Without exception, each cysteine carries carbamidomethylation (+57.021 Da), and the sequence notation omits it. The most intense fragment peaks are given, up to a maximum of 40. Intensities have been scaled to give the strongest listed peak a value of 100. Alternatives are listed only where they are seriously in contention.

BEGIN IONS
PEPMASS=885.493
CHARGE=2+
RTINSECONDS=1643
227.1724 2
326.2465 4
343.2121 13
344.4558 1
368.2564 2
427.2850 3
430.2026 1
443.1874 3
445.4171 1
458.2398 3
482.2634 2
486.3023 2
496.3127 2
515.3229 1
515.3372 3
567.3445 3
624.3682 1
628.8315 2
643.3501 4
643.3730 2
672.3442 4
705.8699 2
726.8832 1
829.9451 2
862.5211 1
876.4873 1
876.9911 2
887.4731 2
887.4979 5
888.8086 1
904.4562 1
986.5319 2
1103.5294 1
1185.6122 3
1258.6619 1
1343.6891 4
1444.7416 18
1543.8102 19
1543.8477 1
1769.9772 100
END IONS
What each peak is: y3 +PAR 343.2121, y4 +D 458.2398, y6 +GK 643.3501, y12 1185.6122, y13++ +A 628.8315, y14 +S 1343.6891, y14++ 672.3442, y15 +T 1444.7416, y16 +V 1543.8102, b2 +LI 227.1724, b3 +V 326.2465, b4 +T 427.2850, b5-H2O 496.3127, b6-H2O 567.3445, b7-H2O 624.3682, b15-NH3++ 705.8699, precursor-H2O++ 876.4873, precursor-NH3++ 876.9911, precursor 1769.9772
Proposed peptide: LIVTSAGGSVIEGKDPAR (90%)
Mods: none | Chemical formula: C76H132N22O26 | Explained intensity: 83% | Protein match: Aminopeptidase P (BruAb1_1413, Q57C91) | Position in protein: 291-308 | Protein's organism: Brucella abortus | Neutral mass: 1768.971 Da | Order not fixed by the main ion series: G7-E12, G13-K14, P16-R18

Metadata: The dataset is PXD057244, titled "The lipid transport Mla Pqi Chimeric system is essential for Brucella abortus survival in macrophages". Source species: Brucella abortus. Cells lysed with DDM buffer and sonicated; avidin blocking; MpcA-StrepTag affinity purification on MagStrep XT beads; FASP tryptic digestion; LC-MS/MS on a timsTOF Pro. Sample details: material: cell lysate; extract: Strep-tag affinity pull-down of MpcA (MagStrep XT beads). Proteins were digested with trypsin. What were the spectra measured on? timsTOF Pro.